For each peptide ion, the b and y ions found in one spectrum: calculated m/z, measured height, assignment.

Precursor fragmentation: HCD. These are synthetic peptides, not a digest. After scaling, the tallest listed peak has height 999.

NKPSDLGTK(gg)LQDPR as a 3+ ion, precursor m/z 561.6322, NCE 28
175.119 20 y1
243.145 110 b2
272.172 999 y2
387.199 30 y3
435.743 20 y6++
486.267 10 y7++
514.778 20 y8++
515.257 100 y4
528.278 10 b9++
542.257 50 b5
571.320 50 y9++
584.820 20 b10++
628.341 120 y5
648.849 20 b11++
655.341 40 b6
706.362 240 b12++
712.362 80 b7
720.876 360 y12++
813.410 60 b8
870.479 50 y6
971.527 20 y7
1028.548 30 y8
1055.548 40 b9

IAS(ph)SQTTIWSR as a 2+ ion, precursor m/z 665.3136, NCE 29
175.119 110 y1
185.128 250 b2
262.151 260 y2
352.127 140 b3
446.238 40 y7++
448.230 669 y3
561.314 330 y4
662.362 480 y5
763.410 999 y6
891.468 330 y7
978.500 260 y8
1145.499 230 y9
1216.536 60 y10

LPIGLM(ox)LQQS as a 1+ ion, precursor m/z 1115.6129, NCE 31
211.144 230 b2
234.108 140 y2
362.167 200 y3
381.250 589 b4
475.251 90 y4
494.334 320 b5
641.369 999 b6
754.453 200 b7
882.512 380 b8
1002.529 140 y9
1010.570 190 b9

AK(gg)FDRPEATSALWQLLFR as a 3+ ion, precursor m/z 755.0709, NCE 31
175.119 100 y1
314.182 100 b2
322.187 160 y2
366.693 20 b5++
415.219 20 b6++
431.750 90 y6++
435.271 190 y3
461.251 20 b3
479.741 50 b7++
488.292 30 y7++
515.259 110 b8++
548.355 350 y4
565.783 160 b9++
576.278 20 b4
609.299 220 b10++
644.818 460 b11++
676.414 629 y5
701.360 280 b12++
732.379 60 b5
794.399 110 b13++
844.468 90 y14++
858.429 90 b14++
862.493 999 y6
901.981 120 y15++
914.971 40 b15++
958.474 60 b7
971.513 30 b16++
975.515 959 y16++
1029.511 80 b8
1046.615 140 y8
1130.559 50 b9
1133.647 160 y9
1217.591 40 b10
1234.694 50 y10
1288.628 130 b11
1305.731 20 y11
1401.712 150 b12
1531.827 20 y13
1587.791 10 b13

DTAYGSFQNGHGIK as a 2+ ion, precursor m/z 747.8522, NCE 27
147.113 90 y1
217.082 140 b2
260.197 20 y2
288.119 360 b3
317.218 150 y3
450.738 20 y8++
451.182 70 b4
454.277 50 y4
494.254 50 y9++
508.204 50 b5
511.299 90 y5
522.765 160 y10++
604.296 589 y11++
625.342 150 y6
639.815 340 y12++
690.339 90 y13++
742.304 20 b7
753.400 150 y7
900.469 220 y8
987.501 250 y9
1044.522 999 y10
1178.486 50 b11
1207.585 350 y11
1235.508 30 b12
1278.623 110 y12
1348.592 60 b13

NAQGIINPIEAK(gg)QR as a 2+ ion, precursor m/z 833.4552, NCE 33
175.119 70 y1
186.087 120 b2
303.178 40 y2
314.146 180 b3
371.167 320 b4
478.270 40 y7++
484.251 180 b5
535.291 30 y8++
597.336 50 b6
616.353 150 y4
745.395 120 y5
746.399 30 b13++
858.479 50 y6
955.532 999 y7
1069.575 869 y8
1182.659 739 y9
1295.743 100 y10
1352.765 350 y11

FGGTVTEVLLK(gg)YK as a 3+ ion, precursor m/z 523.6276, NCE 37
147.113 120 y1
205.097 140 b2
262.119 60 b3
310.176 420 y2
333.203 20 y4++
363.166 140 b4
389.745 30 y5++
462.235 60 b5
552.314 929 y3
554.324 20 y8++
563.282 50 b6
665.398 999 y4
692.325 190 b7
778.482 679 y5
791.393 80 b8
877.551 200 y6
904.477 10 b9
1006.593 70 y7
1107.641 90 y8

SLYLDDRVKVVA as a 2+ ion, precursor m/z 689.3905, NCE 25
189.123 130 y2
201.123 240 b2
288.192 60 y3
364.187 280 b3
416.287 50 y4
477.271 50 b4
507.801 50 y9++
545.798 120 b9++
589.332 330 y10++
592.298 40 b5
595.332 999 b10++
644.867 699 b11++
645.874 30 y11++
671.456 60 y6
707.325 20 b6
786.483 70 y7
863.426 20 b7
901.510 110 y8
962.494 100 b8
1014.594 130 y9
1090.589 190 b9
1177.658 130 y10
1189.658 70 b10

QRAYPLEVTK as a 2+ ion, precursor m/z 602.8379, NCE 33
147.113 230 y1
248.160 400 y2
285.167 30 b2
308.664 170 b5++
347.229 100 y3
356.204 30 b3
365.206 30 b6++
429.727 150 b7++
476.271 30 y4
479.261 20 b8++
519.267 210 b4
529.785 30 b9++
616.320 20 b5
686.408 70 y6
729.404 230 b6
858.447 999 b7
920.509 20 y8
957.515 230 b8
1058.563 90 b9

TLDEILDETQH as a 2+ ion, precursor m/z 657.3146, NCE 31
156.077 360 y1
215.139 679 b2
330.166 460 b3
385.183 230 y3
459.209 490 b4
514.226 200 y4
572.293 110 b5
629.253 519 y5
742.337 999 y6
855.421 390 y7
984.463 120 y8
1099.490 969 y9

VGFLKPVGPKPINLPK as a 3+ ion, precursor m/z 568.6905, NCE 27
147.113 179 y1
157.097 154 b2
244.166 999 y2
304.166 436 b3
341.218 128 y6++
417.250 103 b4
453.792 77 y8++
471.293 51 y4
482.303 103 y9++
512.321 205 b10++
580.364 846 y11++
644.411 871 y12++
674.411 256 b13++
681.429 692 y6
700.953 999 y13++
730.953 794 b14++
741.466 103 b7
774.487 487 y14++
798.487 179 b8
802.998 846 y15++
1023.635 77 b10
1159.720 51 y11

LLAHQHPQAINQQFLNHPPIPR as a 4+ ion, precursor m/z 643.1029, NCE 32
175.119 70 y1
227.175 190 b2
272.172 130 y2
290.184 230 y5++
298.213 20 b3
358.714 70 y6++
415.735 30 y7++
435.271 40 b4
451.246 30 b12+++
463.254 120 b8++
472.277 30 y8++
482.309 180 y4
498.772 180 b9++
545.811 60 y9++
555.314 60 b10++
579.361 999 y5
609.841 30 y10++
612.336 80 b11++
618.664 90 b16+++
624.008 270 y16+++
664.350 50 b17+++
669.694 20 y17+++
673.870 40 y11++
676.365 80 b12++
700.389 250 b6
712.380 20 y18+++
716.420 130 y6
730.891 150 y12++
740.394 150 b13++
758.066 100 y19+++
781.745 280 y20+++
787.434 70 y13++
813.929 70 b14++
819.440 60 y21+++
822.952 130 y14++
830.463 140 y7
870.471 40 b15++
925.500 20 b8
927.492 80 b16++
935.508 150 y16++
943.547 90 y8
996.022 20 b17++
996.537 40 b9
1004.037 50 y17++
1090.616 70 y9
1218.674 30 y10
1346.733 10 y11
1460.776 20 y12

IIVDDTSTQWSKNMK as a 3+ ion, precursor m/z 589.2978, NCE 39
147.113 999 y1
227.175 753 b2
278.153 279 y2
304.165 65 y5++
392.196 491 y3
520.291 295 y4
607.323 753 y5
663.311 82 y11++
793.403 737 y6
921.461 164 y7
1022.509 328 y8
1109.541 180 y9
1325.615 65 y11
1440.642 65 y12

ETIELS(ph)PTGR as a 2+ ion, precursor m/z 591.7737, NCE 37
175.119 280 y1
231.098 230 b2
232.140 220 y2
333.188 120 y3
344.182 60 b3
430.241 999 y4
527.252 120 y9++
597.239 90 y5
710.323 100 y6
839.366 60 y7
952.450 50 y8